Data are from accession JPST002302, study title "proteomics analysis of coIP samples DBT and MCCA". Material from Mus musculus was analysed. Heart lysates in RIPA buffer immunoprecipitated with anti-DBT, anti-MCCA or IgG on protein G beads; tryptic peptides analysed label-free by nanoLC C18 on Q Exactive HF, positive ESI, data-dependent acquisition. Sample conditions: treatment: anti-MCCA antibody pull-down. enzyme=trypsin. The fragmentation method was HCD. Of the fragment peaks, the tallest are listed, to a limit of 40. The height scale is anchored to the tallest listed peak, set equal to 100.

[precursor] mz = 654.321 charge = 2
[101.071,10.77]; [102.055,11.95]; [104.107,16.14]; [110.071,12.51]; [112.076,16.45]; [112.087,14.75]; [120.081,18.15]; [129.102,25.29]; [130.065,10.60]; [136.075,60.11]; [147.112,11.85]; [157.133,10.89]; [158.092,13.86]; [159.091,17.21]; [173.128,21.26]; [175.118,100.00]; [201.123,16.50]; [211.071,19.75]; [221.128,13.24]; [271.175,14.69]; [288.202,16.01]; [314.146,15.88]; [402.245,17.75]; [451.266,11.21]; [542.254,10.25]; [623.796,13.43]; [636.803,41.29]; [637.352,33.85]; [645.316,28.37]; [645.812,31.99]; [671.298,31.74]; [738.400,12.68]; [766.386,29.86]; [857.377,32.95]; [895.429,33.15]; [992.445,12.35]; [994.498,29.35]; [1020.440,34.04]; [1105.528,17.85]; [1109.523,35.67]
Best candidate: [Acetyl]-RDVEEWYIR (confidence 0.90)
Modified residues: acetylation on the N-terminus
Elemental formula: C59H86N16O18
Bonds covered: 8 of 8
Residues whose order the peaks leave open: none
Ions assigned:
175.118: y(1) +R
288.202: y(2) +I
451.266: y(3) +Y
766.386: y(5) +EW
895.429: y(6) +E
994.498: y(7) +V
1109.523: y(8) +D
314.146: b(2) +[Acetyl]-RD
542.254: b(4) +VE
671.298: b(5) +E
857.377: b(6) +W
1020.440: b(7) +Y
158.092: y(1)-NH3
271.175: y(2)-NH3
992.445: a(7)
645.316: precursor-H2O^2+
645.812: precursor-NH3^2+
102.055: immonium E
112.087: immonium R-NH3
136.075: immonium Y
159.091: immonium W